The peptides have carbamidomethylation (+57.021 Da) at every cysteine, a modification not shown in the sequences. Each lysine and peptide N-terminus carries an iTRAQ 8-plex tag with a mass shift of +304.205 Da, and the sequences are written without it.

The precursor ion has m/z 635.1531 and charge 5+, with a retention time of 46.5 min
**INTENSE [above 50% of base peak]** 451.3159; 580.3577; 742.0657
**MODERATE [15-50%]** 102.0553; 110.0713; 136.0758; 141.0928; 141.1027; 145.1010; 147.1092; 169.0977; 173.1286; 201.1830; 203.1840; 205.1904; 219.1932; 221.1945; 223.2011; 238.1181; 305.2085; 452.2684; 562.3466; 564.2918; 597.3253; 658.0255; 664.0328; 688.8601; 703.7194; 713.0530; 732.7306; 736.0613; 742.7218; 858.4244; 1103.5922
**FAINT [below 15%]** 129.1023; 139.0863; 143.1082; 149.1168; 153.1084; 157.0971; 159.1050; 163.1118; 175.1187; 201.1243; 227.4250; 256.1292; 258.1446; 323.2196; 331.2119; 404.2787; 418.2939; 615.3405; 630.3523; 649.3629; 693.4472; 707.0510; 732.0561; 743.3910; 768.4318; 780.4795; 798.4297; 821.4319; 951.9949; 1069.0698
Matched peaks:
* 451.3159 = y1 +K
* 580.3577 = y2 +E
* 693.4472 = y3 +I
* 780.4795 = y4 +S
* 615.3405 = b2 +FY
* 743.3910 = b3 +Q
* 858.4244 = b4 +D
* 597.3253 = b9^3+
* 630.3523 = b10^3+ +V
* 664.0328 = b11^3+ +T
* 1069.0698 = b12^2+ +F
* 713.0530 = b12^3+
* 742.0657 = b13^3+ +S
* 562.3466 = y2-H2O
* 1103.5922 = b13-H2O^2+
* 238.1181 = int(SPA-H2O)
* 256.1292 = int(SPA)
* 102.0553 = imm. E
* 136.0758 = imm. Y
* 305.2085 = cleaved tag
Match: FYQDLKDRDVTFSPASIEK - 0.99
Chemical formula: C123[13C]21H227N34[15N]3O42
Theoretical neutral mass: 3170.7380 Da
Backbone bonds with an ion: 12 of 18
Precursor neutral mass: 3170.729 Da
Residues the ladder does not order: F1-Y2, L5-D9, P14-A15

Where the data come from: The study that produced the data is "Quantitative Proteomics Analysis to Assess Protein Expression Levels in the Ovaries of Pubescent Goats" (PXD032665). The sample comes from Capra hircus. Conditions of this sample: strain: Anhui white goat; material: ovary; itraq mix: prepubertal and pubertal ovaries. Protease: trypsin. The mass spectrometer was Q Exactive HF.